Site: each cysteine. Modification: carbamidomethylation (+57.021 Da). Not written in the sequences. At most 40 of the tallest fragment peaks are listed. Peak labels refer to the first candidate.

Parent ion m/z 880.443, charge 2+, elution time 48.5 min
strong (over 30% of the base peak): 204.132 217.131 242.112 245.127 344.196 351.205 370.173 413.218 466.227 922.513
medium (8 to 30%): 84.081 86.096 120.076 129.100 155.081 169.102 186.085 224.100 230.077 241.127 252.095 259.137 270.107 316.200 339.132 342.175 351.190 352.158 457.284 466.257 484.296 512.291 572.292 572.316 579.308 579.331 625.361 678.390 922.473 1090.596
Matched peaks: 204.132 -> y2 | 351.205 -> y3 | 466.227 -> y4 | 579.308 -> y5 | 678.390 -> y6 | 922.513 -> y8 | 1090.596 -> y10 | 186.085 -> b2 | 242.112 -> int PGS | 270.107 -> int DPG | 344.196 -> int PFV | 370.173 -> int PGSQ | 413.218 -> int PAPF | 84.081 -> immonium K-NH3 | 86.096 -> immonium L/I
Sequences that fit:
#1 ANDPGSQPAPFVIDFGK (confidence 0.99)
Calculated monoisotopic mass: 1758.8577 Da | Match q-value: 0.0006 | Observed mass: 1758.871 Da

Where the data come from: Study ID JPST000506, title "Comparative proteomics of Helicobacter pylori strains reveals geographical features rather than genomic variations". Sample details: organism: Helicobacter pylori. The digest was prepared with trypsin.